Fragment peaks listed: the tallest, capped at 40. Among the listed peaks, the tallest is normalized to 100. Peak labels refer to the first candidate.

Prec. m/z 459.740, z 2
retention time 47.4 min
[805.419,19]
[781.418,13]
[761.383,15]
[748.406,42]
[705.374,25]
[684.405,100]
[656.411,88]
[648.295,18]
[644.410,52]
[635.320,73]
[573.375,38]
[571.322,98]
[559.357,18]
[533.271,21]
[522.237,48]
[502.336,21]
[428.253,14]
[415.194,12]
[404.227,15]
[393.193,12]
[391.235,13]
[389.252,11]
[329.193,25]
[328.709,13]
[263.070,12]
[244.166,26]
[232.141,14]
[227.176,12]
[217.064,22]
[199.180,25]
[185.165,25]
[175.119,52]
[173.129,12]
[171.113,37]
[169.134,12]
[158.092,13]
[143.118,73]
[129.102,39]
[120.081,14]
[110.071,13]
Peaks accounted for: 158.092 = y1-NH3+, 175.119 = y1+, 263.070 = b2+, 328.709 = y6++, 559.357 = y5+, 656.411 = y6+
Best hit: M[+15.9949]DPVTALR 90%
Chemical formula: C38H67N11O13S
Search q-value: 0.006
From protein: Polymerase/histidinol phosphatase N-terminal domain-containing protein (Rv3856c, P96221)
Measured neutral mass: 917.465 Da
Likely interfering peptide: GVLDEATGR, charge 2, m/z 459.24; its peaks: 232.141 = y2+, 404.227 = y4+, 533.271 = y5+, 648.295 = y6+, 761.383 = y7+

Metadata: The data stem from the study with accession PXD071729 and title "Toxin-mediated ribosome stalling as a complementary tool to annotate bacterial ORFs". Organism: Mycobacterium tuberculosis H37Rv. enzyme=trypsin. Instrument | Orbitrap Eclipse.